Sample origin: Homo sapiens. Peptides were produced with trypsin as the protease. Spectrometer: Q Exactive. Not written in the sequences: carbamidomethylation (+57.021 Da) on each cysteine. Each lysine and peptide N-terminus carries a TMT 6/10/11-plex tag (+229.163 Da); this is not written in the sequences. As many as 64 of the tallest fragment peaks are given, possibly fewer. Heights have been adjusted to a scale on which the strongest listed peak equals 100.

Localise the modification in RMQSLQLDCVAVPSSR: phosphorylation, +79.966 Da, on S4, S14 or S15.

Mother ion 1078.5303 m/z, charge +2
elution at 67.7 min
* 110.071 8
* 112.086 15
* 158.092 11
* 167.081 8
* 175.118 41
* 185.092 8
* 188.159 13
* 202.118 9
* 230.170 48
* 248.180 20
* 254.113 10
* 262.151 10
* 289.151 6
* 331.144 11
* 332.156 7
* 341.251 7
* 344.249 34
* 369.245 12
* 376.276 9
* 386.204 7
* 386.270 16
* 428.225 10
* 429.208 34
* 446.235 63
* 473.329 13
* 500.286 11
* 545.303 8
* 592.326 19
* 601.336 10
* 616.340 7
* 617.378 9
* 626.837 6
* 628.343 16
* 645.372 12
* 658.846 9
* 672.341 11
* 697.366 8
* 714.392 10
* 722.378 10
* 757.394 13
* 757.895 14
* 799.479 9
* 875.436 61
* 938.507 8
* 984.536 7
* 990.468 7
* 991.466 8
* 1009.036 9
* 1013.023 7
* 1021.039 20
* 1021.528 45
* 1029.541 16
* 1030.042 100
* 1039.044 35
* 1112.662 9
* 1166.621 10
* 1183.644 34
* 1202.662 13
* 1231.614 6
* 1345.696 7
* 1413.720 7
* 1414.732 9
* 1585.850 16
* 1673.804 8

The modified residue is S4: RMQS(ph)LQLDCVAVPSSR. The modification must be on S4, not on S14, to fit y(4) at 446.235, y(5) at 545.303 and y(8) at 875.436. Take y(2) at 262.151, y(4) at 446.235 and y(8) at 875.436: this evidence fits S4 and not S15.

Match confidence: high, 99%
Identified fragments: 112.086 immonium R-NH3 | 158.092 y(1)-NH3 | 167.081 int PS-H2O | 175.118 y(1) | 185.092 int PS | 230.170 cleaved tag | 262.151 y(2) | 331.144 int CVA | 332.156 y(3)-NH3 | 386.270 b(1) | 428.225 y(4)-H2O | 429.208 y(4)-NH3 | 446.235 y(4) | 500.286 b(2)-NH3 | 545.303 y(5) | 592.326 b(8)-H3PO4++ | 616.340 y(6) | 617.378 a(3) | 628.343 b(3)-NH3 | 645.372 b(3) | 672.341 b(9)-H3PO4++ | 714.392 b(4)-H3PO4 | 757.394 b(11)-H3PO4++ | 757.895 b(11)-H3PO4++ isotope | 875.436 y(8) | 990.468 y(9) | 991.466 b(15)++ | 1029.541 prec-H3PO4++ | 1183.644 b(8)-H3PO4 | 1231.614 y(11) | 1413.720 y(13)-H3PO4 | 1414.732 y(13)-H3PO4 isotope